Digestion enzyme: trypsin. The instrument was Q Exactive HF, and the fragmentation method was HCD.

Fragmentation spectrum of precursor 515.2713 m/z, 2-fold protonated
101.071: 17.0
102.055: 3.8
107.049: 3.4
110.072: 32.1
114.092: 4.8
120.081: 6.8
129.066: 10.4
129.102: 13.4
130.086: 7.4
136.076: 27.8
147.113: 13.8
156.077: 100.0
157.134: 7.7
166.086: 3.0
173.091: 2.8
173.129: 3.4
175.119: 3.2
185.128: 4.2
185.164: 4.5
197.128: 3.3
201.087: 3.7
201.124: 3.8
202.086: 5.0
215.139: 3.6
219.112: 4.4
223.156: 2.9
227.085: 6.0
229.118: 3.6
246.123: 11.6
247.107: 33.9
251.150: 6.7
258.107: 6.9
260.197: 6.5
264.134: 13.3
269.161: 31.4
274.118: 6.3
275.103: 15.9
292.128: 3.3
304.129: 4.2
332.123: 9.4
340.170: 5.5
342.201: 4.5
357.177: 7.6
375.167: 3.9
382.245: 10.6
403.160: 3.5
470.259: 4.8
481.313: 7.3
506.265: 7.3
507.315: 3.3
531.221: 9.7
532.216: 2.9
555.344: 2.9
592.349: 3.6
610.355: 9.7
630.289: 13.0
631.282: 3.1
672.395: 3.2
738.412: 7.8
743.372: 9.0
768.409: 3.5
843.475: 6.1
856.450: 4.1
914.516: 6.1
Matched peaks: y1 at 156.08 | y2 at 269.16 | y3 at 382.25 | y4 at 481.31 | y5 at 610.36 | y7 at 738.41 | b2 at 292.13 | y2-H2O at 251.15 | y5-H2O at 592.35 | b2-H2O at 274.12 | b2-NH3 at 275.10 | b3-NH3 at 332.12 | b4-NH3 at 403.16 | b5-H2O at 531.22 | b6-H2O at 630.29 | b7-H2O at 743.37 | b8-H2O at 856.45 | a1 at 101.07 | a2 at 264.13 | prec-H2O(2+) at 506.27 | internal GA at 129.07 | internal AE-CO at 173.09 | internal AE at 201.09 | internal EV-CO at 201.12 | internal EV at 229.12 | internal GAE at 258.11 | internal EVI at 342.20 | internal GAEV at 357.18 | immonium E at 102.06 | immonium H at 110.07 | immonium Y at 136.08
Assignment: QYGAEVILH
Confidence: 99%
Lower-ranked matches: nothing close
Mods: none; Intensity explained: 66%; Bond coverage: 6 of 8; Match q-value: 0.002; Cleavage: one end was not made by the enzyme; Order not fixed by the main ion series: Q1-Y2, G3-A4